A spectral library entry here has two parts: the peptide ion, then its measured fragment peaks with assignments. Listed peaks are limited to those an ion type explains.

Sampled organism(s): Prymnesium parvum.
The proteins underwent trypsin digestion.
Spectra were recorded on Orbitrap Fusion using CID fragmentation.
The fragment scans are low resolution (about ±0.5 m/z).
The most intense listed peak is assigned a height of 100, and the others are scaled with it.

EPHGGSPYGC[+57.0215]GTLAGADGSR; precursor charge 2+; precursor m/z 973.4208
{319.0, 8} = y3
{547.2, 6} = b6-H2O
{562.1, 5} = y6
{791.8, 3} = y17 2+
{860.3, 69} = y18 2+
{904.4, 5} = y10
{908.8, 14} = y19 2+
{964.4, 100} = precursor-H2O 2+
{1381.6, 9} = y14
{1382.6, 6} = y14 iso1
{1508.6, 3} = y16-NH3
{1564.6, 3} = y17-H2O
{1582.6, 6} = y17
{1609.7, 8} = b17-H2O
{1610.7, 4} = b17-H2O iso1
{1627.5, 5} = b17
{1719.8, 3} = y18
Match probability: 99%